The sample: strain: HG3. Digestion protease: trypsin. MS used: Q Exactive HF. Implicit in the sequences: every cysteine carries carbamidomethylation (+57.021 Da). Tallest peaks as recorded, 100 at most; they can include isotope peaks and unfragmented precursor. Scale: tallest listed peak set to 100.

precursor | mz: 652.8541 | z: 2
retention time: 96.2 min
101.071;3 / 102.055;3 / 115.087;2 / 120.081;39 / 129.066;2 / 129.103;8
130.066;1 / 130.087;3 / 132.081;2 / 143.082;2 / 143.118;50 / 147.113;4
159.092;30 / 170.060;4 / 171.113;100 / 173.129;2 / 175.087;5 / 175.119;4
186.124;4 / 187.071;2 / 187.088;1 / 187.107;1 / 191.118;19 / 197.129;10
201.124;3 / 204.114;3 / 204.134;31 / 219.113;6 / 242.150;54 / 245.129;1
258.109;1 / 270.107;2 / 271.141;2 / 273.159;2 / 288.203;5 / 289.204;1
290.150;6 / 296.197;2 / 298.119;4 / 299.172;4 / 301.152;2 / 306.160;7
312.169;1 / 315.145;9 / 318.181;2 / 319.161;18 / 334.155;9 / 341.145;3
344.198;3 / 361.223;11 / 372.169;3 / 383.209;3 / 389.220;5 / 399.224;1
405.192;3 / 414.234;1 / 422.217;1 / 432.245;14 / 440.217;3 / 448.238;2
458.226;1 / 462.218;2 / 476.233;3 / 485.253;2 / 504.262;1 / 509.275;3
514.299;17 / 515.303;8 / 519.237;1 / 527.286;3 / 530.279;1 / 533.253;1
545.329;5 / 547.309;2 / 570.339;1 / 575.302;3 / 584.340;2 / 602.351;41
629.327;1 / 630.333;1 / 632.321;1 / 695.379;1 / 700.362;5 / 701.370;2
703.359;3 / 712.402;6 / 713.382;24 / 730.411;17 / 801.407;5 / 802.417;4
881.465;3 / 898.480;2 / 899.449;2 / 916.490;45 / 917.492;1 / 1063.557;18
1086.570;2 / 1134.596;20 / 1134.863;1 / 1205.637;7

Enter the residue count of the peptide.
Residue count: 12.

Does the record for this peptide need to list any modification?
None to report.

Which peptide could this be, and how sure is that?
VAAFWQGLLDGK
How sure: firm

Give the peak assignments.
101.071	immonium Q
115.087	int AA-CO
120.081	immonium F
129.103	y1-H2O
130.087	y1-NH3
143.082	int AA
143.118	a2
147.113	y1
159.092	immonium W
171.113	b2
186.124	y2-H2O
187.107	y2-NH3
191.118	int AF-CO
204.134	y2
219.113	int AF
242.150	b3
290.150	int AAF
299.172	int QGL
301.152	y3-H2O
306.160	int FW-CO
315.145	int WQ
319.161	y3
334.155	int FW
361.223	a4
372.169	int WQG
389.220	b4
399.224	int GLLD
405.192	int AFW
414.234	y4-H2O
432.245	y4
476.233	int AAFW
485.253	int WQGL
519.237	int FWQG
533.253	int AFWQ
545.329	y5
575.302	b5
584.340	y6-H2O
602.351	y6
703.359	b6
712.402	y7-H2O
713.382	y7-NH3
730.411	y7
898.480	y8-H2O
916.490	y8
917.492	y8 isotope
1063.557	y9
1134.596	y10
1205.637	y11
Looks chimeric with: AGETVITVVGNLTADPELR (3+), giving b2 129.066, y1 175.119, b3 258.109, y2 288.203, b5 458.226, y4 514.299, y5 629.327, y6 700.362, y7 801.407